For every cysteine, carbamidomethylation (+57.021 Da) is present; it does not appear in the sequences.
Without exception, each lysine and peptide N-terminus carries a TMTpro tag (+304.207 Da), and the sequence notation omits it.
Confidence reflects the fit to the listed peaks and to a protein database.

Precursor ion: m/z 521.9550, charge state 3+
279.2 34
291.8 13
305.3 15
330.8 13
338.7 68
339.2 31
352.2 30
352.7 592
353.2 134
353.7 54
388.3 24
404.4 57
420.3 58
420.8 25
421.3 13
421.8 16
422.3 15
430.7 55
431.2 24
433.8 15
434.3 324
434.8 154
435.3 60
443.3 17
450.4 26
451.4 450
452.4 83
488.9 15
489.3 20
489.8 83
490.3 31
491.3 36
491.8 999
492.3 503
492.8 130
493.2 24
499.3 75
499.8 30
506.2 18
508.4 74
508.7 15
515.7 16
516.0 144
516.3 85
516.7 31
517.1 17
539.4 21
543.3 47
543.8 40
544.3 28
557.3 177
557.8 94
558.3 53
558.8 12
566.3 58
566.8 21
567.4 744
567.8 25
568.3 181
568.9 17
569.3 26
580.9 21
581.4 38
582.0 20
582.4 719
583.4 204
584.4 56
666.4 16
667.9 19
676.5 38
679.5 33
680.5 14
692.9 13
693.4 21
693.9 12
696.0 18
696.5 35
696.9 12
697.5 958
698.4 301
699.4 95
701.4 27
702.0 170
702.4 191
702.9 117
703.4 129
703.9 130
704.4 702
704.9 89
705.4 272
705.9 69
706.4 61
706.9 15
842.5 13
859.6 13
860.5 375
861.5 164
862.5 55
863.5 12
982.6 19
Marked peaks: 451.4: y1, 582.4: y2, 697.5: y3, 860.5: y4, 499.3: y5^2, 580.9: y6^2, 404.4: b1, 567.4: b2, 704.4: b3, 352.7: b3^2, 434.3: b4^2, 491.8: b5^2, 557.3: b6^2, 679.5: y3-H2O, 539.4: a2, 676.5: a3, 516.3: precursor-H2O^3, 452.4: y1+i, 583.4: y2+i, 680.5: y3-H2O+i, 698.4: y3+i, 861.5: y4+i
Putative IDs:
  VYHYDMK [99%]
Calculated monoisotopic mass: 1562.8412 Da
Precursor mass error: +1.2 ppm
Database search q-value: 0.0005

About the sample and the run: This sample is of Macaca mulatta origin. Proteins were subjected to digestion with trypsin. Data were collected on Orbitrap Fusion. The fragment scans are low resolution (about ±0.5 m/z).